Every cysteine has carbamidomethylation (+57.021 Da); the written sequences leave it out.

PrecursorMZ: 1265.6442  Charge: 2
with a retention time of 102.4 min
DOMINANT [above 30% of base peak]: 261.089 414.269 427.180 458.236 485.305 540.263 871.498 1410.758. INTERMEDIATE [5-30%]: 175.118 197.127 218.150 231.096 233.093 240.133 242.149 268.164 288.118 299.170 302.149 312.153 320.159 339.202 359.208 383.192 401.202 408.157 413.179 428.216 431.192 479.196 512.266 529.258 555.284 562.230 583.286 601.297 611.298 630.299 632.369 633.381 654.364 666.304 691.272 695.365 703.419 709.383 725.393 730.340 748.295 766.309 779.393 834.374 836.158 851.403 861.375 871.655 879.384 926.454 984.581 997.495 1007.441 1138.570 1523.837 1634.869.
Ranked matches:
1) MEFATEGLQIPVDDIPAAFAPVAK (prob. 0.99)
Calculated monoisotopic mass: 2529.2825 Da
Mass error: -3.4 ppm
Intensity explained: 76%
Bond coverage: 14 of 23
Protein: Formyltetrahydrofolate deformylase (purU, A0A0K2G6V3)
Location: 55-78
Protein's organism: Nitrospira moscoviensis
Fragment ions: PV internal = 197.127; y2 = 218.150; TE internal = 231.096; a2 = 233.093; PAA internal = 240.133; LQ internal = 242.149; b2 = 261.089; APV internal = 268.164; TEG internal = 288.118; GLQ internal = 299.170; FAT-H2O internal = 302.149; PVD internal = 312.153; FAT internal = 320.159; QIP internal = 339.202; TEGL internal = 401.202; b3 = 408.157; y4 = 414.269; PVDD internal = 427.180; PAAFA internal = 458.236; b4 = 479.196; y5 = 485.305; PVDDI internal = 540.263; b5-H2O = 562.230; y6 = 632.369; b6-H2O = 691.272; y7 = 703.419; b7-H2O = 748.295; b7 = 766.309; b8-H2O = 861.375; y9 = 871.498; b8 = 879.384; y10 = 984.581; b9 = 1007.441; y14 = 1410.758; y15 = 1523.837; y16-NH3 = 1634.869

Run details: The sample comes from Nitrospira moscoviensis. Sample details: run type: fraction series; strain: M-1; genome: NZ_CP011801.1; material: cells; medium: NOB mineral salts medium with nitrite; setting: membrane bioreactor, steady state; extract: soluble protein fraction, high pH reversed-phase fractionated; fraction: high pH fraction 6. Digestion enzyme: trypsin. What were the spectra measured on? Q Exactive.